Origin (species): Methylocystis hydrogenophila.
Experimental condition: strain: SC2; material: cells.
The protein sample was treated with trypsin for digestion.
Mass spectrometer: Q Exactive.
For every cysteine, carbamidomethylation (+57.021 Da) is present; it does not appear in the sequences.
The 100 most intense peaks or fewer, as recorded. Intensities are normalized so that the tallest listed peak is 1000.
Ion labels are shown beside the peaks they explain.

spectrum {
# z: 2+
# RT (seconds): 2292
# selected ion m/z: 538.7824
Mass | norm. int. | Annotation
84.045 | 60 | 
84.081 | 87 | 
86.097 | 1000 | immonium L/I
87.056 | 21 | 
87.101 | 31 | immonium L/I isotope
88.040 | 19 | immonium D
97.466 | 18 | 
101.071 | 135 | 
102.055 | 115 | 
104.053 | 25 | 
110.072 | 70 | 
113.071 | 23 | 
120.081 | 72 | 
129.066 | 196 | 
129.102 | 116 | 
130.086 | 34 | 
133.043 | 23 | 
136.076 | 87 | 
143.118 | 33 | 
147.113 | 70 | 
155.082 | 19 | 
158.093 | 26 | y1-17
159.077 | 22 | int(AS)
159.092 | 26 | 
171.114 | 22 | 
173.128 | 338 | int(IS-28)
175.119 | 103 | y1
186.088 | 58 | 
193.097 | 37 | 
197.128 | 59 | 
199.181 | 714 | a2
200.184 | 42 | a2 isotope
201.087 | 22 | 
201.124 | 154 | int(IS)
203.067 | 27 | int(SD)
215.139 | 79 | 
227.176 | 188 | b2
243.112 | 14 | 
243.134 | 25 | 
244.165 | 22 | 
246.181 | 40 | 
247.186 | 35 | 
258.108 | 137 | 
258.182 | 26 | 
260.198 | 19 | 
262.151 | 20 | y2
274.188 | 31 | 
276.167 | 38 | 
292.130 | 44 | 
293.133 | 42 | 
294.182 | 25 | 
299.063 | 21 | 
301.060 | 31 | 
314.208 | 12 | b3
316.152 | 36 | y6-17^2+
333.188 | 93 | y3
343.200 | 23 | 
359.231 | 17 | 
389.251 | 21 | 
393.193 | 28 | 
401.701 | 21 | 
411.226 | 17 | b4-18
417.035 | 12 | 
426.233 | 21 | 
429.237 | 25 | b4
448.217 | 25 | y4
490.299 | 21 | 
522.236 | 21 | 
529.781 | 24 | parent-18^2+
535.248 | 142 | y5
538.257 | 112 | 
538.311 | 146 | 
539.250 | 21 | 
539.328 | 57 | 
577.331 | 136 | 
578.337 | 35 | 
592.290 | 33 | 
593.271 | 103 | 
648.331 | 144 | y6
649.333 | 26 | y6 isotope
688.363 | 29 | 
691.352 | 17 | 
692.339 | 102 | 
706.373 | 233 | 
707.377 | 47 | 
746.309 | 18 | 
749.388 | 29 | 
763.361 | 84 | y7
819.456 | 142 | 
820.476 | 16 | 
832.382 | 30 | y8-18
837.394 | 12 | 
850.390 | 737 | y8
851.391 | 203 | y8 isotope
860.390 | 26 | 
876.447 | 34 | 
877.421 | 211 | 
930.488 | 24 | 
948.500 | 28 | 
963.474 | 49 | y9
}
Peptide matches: {"LISDISDASR": 0.99}
Mods: none
Calculated mass: 1075.5510 Da
Mass error: -0.7 ppm
Matched intensity: 53%
Bond coverage: 9 of 9
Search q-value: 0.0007
Observed mass: 1075.550 Da